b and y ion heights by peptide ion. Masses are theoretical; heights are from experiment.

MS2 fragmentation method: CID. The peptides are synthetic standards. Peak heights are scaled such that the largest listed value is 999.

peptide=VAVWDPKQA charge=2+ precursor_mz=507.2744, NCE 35
#1 171.113 : 227 b2+
#2 218.114 : 82 y2+
#3 270.181 : 299 b3+
#4 346.208 : 21 y3+
#5 372.687 : 82 y6++
#6 398.721 : 31 b7++
#7 422.222 : 896 y7++
#8 443.261 : 679 y4+
#9 456.261 : 299 b4+
#10 457.740 : 124 y8++
#11 462.751 : 639 b8++
#12 558.288 : 494 y5+
#13 571.287 : 412 b5+
#14 668.340 : 21 b6+
#15 744.367 : 999 y6+
#16 796.435 : 288 b7+
#17 843.436 : 340 y7+
#18 914.473 : 62 y8+
#19 924.494 : 41 b8+

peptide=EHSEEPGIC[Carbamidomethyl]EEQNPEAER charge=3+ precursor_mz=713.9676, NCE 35
#1 267.109 : 20 b2+
#2 301.151 : 100 y5++
#3 304.162 : 80 y2+
#4 354.141 : 20 b3+
#5 358.172 : 50 y6++
#6 375.199 : 160 y3+
#7 422.201 : 30 y7++
#8 440.196 : 110 b8++
#9 483.183 : 60 b4+
#10 486.723 : 50 y8++
#11 504.241 : 60 y4+
#12 520.211 : 170 b9++
#13 551.244 : 50 y9++
#14 584.732 : 100 b10++
#15 601.294 : 999 y5+
#16 612.226 : 509 b5+
#17 631.259 : 669 y10++
#18 649.254 : 310 b11++
#19 687.801 : 60 y11++
#20 764.838 : 659 y13++
#21 766.300 : 340 b7+
#22 770.304 : 889 b13++
#23 818.831 : 30 b14++
#24 829.360 : 30 y14++
#25 843.396 : 310 y7+
#26 879.384 : 629 b8+
#27 883.352 : 140 b15++
#28 918.871 : 170 b16++
#29 937.397 : 40 y16++
#30 972.438 : 160 y8+
#31 983.392 : 240 b17++
#32 1005.927 : 10 y17++
#33 1039.415 : 80 b9+
#34 1101.481 : 130 y9+
#35 1168.458 : 70 b10+
#36 1261.511 : 80 y10+
#37 1297.500 : 40 b11+
#38 1425.559 : 20 b12+
#39 1539.602 : 20 b13+

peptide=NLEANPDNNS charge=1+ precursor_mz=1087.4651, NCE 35
#1 542.257 : 40 b5+
#2 546.215 : 999 y5+
#3 639.310 : 10 b6+
#4 660.258 : 270 y6+
#5 731.295 : 90 y7+
#6 754.337 : 90 b7+
#7 860.338 : 80 y8+
#8 868.380 : 140 b8+
#9 973.422 : 30 y9+
#10 982.422 : 589 b9+

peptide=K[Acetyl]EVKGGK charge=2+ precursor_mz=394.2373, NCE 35
#1 147.113 : 110 y1+
#2 195.129 : 10 y4++
#3 204.134 : 160 y2+
#4 261.156 : 280 y3+
#5 264.163 : 40 b4++
#6 300.155 : 360 b2+
#7 321.184 : 60 b6++
#8 389.251 : 430 y4+
#9 399.224 : 90 b3+
#10 488.319 : 999 y5+
#11 527.319 : 70 b4+
#12 584.340 : 270 b5+
#13 617.362 : 170 y6+
#14 641.362 : 290 b6+